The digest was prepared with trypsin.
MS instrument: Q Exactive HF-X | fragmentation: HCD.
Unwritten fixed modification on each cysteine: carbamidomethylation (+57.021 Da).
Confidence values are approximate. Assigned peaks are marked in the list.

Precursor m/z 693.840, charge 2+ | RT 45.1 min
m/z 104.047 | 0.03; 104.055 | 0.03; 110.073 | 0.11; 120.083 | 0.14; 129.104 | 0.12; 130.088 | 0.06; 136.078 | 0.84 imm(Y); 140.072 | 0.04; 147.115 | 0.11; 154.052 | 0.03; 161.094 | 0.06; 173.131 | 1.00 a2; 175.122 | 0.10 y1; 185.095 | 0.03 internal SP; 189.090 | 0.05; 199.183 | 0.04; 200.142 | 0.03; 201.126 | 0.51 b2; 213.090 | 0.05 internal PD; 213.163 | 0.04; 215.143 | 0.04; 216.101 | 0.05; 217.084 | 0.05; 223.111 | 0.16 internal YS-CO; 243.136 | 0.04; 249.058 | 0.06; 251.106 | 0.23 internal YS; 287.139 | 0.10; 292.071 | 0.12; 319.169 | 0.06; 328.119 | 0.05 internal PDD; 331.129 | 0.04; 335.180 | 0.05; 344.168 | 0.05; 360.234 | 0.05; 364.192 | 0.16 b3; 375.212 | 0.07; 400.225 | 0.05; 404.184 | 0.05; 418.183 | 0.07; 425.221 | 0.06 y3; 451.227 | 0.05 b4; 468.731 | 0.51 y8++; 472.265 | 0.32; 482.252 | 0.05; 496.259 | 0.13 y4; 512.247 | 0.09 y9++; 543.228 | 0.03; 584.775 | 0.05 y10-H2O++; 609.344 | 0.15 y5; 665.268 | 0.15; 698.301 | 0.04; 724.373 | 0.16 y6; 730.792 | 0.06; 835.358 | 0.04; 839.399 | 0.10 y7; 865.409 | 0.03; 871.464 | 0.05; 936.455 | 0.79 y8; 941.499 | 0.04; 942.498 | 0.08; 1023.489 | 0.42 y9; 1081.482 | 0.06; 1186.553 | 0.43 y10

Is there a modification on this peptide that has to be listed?
No modifications to list.

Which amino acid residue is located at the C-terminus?
R = arginine.

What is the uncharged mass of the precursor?
1385.665 Da, found by subtracting 1.00728 from the m/z and multiplying the difference by 2.

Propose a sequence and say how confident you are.
SIYSPDDIASYR (0.99)

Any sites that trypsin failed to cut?
Zero missed sites.

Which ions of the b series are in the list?
b2, b3 and b4.